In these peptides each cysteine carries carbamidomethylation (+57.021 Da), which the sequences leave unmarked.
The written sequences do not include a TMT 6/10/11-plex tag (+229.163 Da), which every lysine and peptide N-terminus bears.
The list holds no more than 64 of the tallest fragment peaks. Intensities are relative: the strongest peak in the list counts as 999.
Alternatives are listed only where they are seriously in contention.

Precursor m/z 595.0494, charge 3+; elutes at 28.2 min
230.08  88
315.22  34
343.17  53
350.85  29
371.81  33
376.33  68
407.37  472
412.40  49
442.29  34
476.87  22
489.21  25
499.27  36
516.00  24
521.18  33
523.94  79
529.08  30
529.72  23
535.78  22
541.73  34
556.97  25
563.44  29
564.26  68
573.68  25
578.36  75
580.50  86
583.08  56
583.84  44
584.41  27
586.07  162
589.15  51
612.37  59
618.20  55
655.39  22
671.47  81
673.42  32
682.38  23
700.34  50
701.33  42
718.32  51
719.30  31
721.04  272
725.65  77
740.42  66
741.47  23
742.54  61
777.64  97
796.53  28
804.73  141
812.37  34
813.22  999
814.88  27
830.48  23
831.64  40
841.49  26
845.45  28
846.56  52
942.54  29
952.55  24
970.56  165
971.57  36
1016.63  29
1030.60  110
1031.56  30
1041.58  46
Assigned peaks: a1 = 315.22, b1 = 343.17, y5 2+ = 407.37, b2 = 442.29, b3 = 499.27, y8 2+ = 586.07, b4 = 612.37, y10 2+ = 671.47, y11 2+ = 721.04, b5 = 740.42, b5 iso1 = 741.47, y4 = 742.54, b11 2+ = 804.73, b6 = 841.49, y6 = 942.54, b7-H2O = 952.55, b7 = 970.56, b7 iso1 = 971.57, b8 = 1041.58
Candidates, best first:
  IVGLQTEAPLKR (firm, 99%)
Mods: only the fixed ones | Elemental formula: C75[13C]8H145N19[15N]2O21 | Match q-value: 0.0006 | Protein's organism: Escherichia coli | Neutral mass: 1782.126 Da | Stretches of unproven order: P9-K11

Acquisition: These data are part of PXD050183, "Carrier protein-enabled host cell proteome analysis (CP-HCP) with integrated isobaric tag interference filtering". The sample originates from Escherichia coli. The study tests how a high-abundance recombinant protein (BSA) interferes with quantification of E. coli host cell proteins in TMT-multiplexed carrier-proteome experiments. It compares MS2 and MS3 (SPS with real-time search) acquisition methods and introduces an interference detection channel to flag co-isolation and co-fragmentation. Experimental condition: strain: DH5-alpha; material: cell lysate digest; medium: LB broth. Proteolysis: trypsin. The spectra come from Orbitrap Fusion, and fragmentation was by CID. MS2 resolution: low (0.5 m/z tolerance).